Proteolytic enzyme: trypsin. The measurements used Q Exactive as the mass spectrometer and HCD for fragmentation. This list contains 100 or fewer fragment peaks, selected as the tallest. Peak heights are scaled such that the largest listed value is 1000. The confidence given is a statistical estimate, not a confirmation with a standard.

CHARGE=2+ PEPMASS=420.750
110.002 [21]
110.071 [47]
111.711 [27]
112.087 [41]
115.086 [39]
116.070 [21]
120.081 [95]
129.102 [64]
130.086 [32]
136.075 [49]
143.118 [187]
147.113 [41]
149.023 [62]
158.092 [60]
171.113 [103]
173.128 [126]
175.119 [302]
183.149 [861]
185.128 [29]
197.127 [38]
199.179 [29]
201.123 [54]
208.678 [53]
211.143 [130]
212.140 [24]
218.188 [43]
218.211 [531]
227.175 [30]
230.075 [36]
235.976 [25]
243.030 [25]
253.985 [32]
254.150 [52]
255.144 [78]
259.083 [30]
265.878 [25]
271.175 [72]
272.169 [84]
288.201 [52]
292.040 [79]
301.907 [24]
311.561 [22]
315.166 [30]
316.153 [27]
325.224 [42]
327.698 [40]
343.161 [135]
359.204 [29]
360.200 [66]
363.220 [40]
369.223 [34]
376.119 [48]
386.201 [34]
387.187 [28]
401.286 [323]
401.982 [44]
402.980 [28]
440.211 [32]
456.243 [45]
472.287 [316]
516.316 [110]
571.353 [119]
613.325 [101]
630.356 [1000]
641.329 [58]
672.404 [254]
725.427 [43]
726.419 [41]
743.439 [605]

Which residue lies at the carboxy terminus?
R (arginine).

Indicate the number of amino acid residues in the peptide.
A total of 7 residues.

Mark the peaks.
175.12  y1 +R
288.20  y2 +L
401.29  y3 +L
516.32  y4 +D
630.36  y5 +N
743.44  y6 +I
211.14  b2 +PI
440.21  b4 +ND
158.09  y1-NH3
271.18  y2-NH3
613.33  y5-NH3
725.43  y6-H2O
726.42  y6-NH3
363.22  y6-H2O++
183.15  a2
199.18  internal LL-CO
227.18  internal LL
230.08  internal ND
343.16  internal IND
456.24  internal INDL
112.09  imm R-NH3

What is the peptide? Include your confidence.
{"PINDLLR": "firm"}

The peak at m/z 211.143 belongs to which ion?
m/z: 211.143 | Ion: b2 | Description: the first 2 residues (PI), charge 1+